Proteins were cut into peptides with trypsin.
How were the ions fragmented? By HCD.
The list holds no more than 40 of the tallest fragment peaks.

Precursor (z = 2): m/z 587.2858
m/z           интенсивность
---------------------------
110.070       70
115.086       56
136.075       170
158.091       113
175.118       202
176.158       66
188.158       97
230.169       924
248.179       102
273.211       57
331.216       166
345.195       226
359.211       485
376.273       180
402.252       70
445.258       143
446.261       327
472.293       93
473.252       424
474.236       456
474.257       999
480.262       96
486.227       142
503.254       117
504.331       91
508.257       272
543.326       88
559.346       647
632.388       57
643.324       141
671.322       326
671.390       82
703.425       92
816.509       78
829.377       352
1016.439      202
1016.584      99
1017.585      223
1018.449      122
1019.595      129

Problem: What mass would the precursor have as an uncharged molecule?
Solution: Multiplying (m/z − 1.00728) by 2 gives a neutral mass of 1172.557 Da.

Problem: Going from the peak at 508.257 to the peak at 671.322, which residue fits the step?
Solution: For a gap of 163.065, the match is tyrosine (Y), with residue mass 163.063.

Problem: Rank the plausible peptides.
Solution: [+229.1629]-DYYPSGSR
Estimated probability: 99%

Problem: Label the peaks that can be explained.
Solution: cleaved tag at 230.169, y7 at 829.377, b3 at 671.322, b2 at 508.257, b1 at 345.195, y1 at 175.118, imm. Y at 136.075, y5-NH3 at 486.227, a3 at 643.324, y5 at 503.254, y1-NH3 at 158.091, a2 at 480.262

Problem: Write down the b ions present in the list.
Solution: b1, b2 and b3.

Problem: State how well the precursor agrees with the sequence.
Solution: Theory gives m/z 587.2905; the error is then -8.0 ppm.

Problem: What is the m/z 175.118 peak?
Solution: Ion: y1. m/z: 175.118. Corresponds to the last residue (R), charge 1+.